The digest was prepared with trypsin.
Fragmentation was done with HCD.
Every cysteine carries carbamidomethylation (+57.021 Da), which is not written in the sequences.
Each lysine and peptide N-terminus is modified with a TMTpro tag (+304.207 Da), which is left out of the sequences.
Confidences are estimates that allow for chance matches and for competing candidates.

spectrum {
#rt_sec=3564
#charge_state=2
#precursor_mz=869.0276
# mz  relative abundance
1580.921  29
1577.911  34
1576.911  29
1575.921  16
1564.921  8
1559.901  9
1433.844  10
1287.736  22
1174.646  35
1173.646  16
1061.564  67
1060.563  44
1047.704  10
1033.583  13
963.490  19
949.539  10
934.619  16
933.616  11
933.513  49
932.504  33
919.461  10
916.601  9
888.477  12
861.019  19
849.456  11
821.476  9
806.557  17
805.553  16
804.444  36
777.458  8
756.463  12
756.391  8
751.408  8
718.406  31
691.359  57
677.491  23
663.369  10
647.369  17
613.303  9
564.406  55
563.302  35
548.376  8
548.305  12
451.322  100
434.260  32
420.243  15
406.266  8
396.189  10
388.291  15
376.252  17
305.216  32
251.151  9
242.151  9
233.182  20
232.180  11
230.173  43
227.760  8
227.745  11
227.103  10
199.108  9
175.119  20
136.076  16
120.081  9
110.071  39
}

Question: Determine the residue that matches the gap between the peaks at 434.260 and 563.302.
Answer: The residue matching the gap of 129.042 is glutamate (E), residue mass 129.043.

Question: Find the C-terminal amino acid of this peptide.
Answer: Lysine, K.

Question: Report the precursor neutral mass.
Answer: The expression (m/z − 1.00728) × 2 evaluates to 1736.041 Da.

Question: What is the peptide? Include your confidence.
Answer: EEQLQQILK, probability 0.99

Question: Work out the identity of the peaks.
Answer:
- 305.216: whole tag
- 406.266: a1
- 434.260: b1
- 451.322: y1
- 563.302: b2
- 564.406: y2
- 663.369: a3
- 677.491: y3
- 691.359: b3
- 804.444: b4
- 805.553: y4
- 932.504: b5
- 933.616: y5
- 1060.563: b6
- 1173.646: b7

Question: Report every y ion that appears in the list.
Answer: y1, y2, y3, y4 and y5.

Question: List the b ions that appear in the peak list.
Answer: b1, b2, b3, b4, b5, b6 and b7.

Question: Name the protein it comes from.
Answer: CDK-activating kinase assembly factor MAT1 (MNAT1, P51948), residues 168 to 176.